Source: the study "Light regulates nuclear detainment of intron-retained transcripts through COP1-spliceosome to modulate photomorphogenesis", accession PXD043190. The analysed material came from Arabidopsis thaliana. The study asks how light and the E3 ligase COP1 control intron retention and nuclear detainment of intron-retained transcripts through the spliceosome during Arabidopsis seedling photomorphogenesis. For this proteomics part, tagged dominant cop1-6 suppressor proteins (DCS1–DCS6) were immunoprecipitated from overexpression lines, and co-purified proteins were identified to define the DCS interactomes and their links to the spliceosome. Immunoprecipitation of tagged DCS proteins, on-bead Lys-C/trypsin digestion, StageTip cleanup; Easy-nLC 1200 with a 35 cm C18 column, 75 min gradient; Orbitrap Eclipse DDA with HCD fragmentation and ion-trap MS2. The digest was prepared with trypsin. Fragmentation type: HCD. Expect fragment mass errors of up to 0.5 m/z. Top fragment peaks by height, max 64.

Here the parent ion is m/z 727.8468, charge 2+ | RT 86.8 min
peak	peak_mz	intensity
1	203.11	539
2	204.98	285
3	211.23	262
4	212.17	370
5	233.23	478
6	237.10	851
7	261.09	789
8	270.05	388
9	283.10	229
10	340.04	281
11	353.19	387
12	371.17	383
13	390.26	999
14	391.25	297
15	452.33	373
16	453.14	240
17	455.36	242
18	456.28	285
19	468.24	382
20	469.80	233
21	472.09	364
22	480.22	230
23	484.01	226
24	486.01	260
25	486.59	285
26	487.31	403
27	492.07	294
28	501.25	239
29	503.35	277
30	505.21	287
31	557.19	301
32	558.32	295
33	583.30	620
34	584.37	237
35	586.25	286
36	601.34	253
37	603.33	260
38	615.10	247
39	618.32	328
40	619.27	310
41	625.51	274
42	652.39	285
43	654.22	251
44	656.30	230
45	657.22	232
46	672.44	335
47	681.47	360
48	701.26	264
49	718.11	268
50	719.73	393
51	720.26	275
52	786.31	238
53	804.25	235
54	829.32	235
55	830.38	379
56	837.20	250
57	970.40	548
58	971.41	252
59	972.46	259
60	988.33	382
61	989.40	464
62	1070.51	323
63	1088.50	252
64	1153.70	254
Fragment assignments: y2 +AF at 237.10, b2 +LF at 261.09, b3 +E at 390.26, b4 +I at 503.35, b5 +D at 618.32, b7 +PD at 830.38, b9 +GT at 988.33, b9-H2O at 970.40, a2 at 233.23, b3 iso1 at 391.25, b9-H2O iso1 at 971.41
Leading candidate: LFEIDPDGTVMAF
Reliability: 0.99
Other contenders: none in contention
Precursor mass error: -0.6 ppm; Intensity explained: 26%; Backbone bonds with an ion: 7 of 12; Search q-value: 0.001